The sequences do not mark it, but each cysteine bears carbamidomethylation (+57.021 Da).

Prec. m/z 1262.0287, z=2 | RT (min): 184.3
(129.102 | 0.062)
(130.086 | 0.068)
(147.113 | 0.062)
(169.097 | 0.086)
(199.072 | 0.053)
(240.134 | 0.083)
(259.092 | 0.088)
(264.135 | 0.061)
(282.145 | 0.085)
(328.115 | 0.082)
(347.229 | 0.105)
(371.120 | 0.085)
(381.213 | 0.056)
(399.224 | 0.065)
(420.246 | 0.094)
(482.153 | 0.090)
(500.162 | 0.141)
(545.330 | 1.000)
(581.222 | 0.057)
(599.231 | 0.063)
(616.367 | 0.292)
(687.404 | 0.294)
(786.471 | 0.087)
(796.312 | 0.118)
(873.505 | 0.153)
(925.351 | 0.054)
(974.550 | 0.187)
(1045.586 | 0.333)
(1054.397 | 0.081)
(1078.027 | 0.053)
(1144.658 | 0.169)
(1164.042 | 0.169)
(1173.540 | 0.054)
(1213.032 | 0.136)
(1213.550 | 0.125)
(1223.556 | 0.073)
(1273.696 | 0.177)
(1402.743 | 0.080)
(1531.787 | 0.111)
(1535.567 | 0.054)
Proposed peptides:
  GDS[Phospho]EEVS[Phospho]GAEEEVATSVAAPTTVK - 99%
Mass error: +3.1 ppm; Taxon: Mus musculus; Precursor neutral mass: 2522.043 Da; Residues whose order the peaks leave open: G1-A9, P20-T21, T22-V23
Ions assigned:
* 147.11 = y1
* 347.23 = y3
* 545.33 = y5
* 616.37 = y6
* 687.40 = y7
* 786.47 = y8
* 873.51 = y9
* 974.55 = y10
* 1045.59 = y11
* 1144.66 = y12
* 1273.70 = y13
* 1402.74 = y14
* 1531.79 = y15
* 129.10 = y1-H2O
* 130.09 = y1-NH3
* 371.12 = b4-H3PO4
* 500.16 = b5-H3PO4
* 599.23 = b6-H3PO4
* 1213.03 = prec-H3PO4²⁺
* 169.10 = internal-AP
* 240.13 = internal-AAP
* 259.09 = internal-EE
* 399.22 = internal-PTTV

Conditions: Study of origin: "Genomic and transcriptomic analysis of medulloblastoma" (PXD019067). Sample organism: Mus musculus. Conditions of this sample: material: cerebellar neural progenitor cells (primary culture); extract: phosphopeptides. Digestion of the proteins employed trypsin. The peptides were measured on LTQ Orbitrap Elite.